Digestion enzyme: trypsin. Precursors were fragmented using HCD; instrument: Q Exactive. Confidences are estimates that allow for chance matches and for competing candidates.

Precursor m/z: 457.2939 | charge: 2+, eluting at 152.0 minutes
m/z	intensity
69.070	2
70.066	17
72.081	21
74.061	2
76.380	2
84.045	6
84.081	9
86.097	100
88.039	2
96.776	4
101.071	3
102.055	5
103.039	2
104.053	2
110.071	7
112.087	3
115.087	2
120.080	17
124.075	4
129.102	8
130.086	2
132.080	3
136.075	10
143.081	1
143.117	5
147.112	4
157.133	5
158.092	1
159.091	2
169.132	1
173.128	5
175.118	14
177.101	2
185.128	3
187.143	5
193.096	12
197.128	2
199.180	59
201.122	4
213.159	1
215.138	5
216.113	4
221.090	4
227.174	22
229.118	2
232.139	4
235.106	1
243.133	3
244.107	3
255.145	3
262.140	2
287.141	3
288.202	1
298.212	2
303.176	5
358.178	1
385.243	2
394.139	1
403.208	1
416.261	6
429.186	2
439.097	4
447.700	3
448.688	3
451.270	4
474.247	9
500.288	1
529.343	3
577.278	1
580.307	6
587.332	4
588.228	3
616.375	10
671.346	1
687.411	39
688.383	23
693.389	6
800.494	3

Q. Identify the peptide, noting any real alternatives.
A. LIASLLAGR (0.99)

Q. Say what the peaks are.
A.
  86.097 immonium L/I
  112.087 immonium R-NH3
  157.133 int IA-CO
  158.092 y1-NH3
  173.128 int SL-CO
  175.118 y1
  185.128 int IA
  199.180 a2
  201.122 int SL
  227.174 b2
  232.139 y2
  298.212 b3
  303.176 y3
  385.243 b4
  416.261 y4
  529.343 y5
  616.375 y6
  687.411 y7
  800.494 y8

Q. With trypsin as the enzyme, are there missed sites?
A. The peptide contains none.